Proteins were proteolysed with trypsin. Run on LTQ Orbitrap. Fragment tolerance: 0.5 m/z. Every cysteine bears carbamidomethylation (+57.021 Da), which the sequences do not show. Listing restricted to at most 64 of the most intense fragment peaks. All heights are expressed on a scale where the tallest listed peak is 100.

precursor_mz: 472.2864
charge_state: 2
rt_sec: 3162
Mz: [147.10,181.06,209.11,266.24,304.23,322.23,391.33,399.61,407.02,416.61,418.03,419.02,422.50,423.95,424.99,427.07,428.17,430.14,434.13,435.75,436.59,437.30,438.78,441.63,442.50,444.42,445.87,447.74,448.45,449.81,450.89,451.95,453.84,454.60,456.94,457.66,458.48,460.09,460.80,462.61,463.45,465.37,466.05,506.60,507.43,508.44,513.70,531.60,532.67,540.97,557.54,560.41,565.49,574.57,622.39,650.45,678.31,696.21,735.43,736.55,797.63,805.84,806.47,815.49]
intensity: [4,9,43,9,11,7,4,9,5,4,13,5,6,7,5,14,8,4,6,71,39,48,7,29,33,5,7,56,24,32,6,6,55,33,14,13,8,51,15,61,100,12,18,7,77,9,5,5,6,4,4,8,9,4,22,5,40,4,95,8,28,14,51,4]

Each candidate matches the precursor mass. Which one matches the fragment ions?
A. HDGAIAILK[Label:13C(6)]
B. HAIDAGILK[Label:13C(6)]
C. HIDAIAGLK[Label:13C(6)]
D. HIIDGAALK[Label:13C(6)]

Candidate B: HAIDAGILK[Label:13C(6)]. For the b and y ions, the match counts are 4 for A, 11 for B, 5 for C and 5 for D.

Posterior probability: 99%
Peak labels:
181.06	a2
209.11	b2
266.24	y2
304.23	b3-H2O
322.23	b3
437.30	b4
463.45	p-H2O 2+
507.43	y5
508.44	y5 M+1
565.49	b6
622.39	y6
650.45	a7
678.31	b7
735.43	y7
736.55	y7 M+1
806.47	y8